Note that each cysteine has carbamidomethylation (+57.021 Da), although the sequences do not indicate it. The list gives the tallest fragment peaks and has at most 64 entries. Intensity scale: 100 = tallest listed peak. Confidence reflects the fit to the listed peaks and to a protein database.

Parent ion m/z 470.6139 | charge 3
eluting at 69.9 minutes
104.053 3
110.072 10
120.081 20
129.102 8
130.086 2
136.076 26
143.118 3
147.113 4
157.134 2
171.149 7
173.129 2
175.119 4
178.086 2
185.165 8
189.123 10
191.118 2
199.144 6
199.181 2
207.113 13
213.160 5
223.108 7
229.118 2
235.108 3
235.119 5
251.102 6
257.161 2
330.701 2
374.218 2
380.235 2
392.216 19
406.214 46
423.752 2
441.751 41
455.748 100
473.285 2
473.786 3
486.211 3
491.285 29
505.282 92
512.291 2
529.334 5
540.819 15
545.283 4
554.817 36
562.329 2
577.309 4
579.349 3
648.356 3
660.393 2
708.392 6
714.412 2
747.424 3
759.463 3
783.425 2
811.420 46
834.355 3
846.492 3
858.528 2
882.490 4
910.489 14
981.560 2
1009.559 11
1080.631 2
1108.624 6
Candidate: YPTSKLRYILR
Certainty: favoured, 65%
Peak identities: 136.08: Imm-Y | 175.12: y1 | 423.75: b7(2+) | 505.28: b8(2+) | 577.31: b5 | 846.49: b7 | 981.56: a8 | 1009.56: b8

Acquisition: Sample source (organism): Dicentrarchus labrax. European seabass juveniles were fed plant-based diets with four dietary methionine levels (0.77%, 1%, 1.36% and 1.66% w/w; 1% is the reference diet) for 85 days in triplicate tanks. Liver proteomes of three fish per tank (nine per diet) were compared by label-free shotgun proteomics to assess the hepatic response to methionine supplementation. Liver protein extracted in urea/thiourea/CHAPS, 2-D cleanup, SP3 preparation, Trypsin/LysC digestion; nanoLC on 50 cm C18 EASY-Spray column coupled to Q Exactive, positive DDA top-10 HCD; TOP3 precursor-intensity label-free quantification. Sample details: material: liver; time: 85 days of feeding. Proteolytic enzyme: trypsin. The instrument was Q Exactive.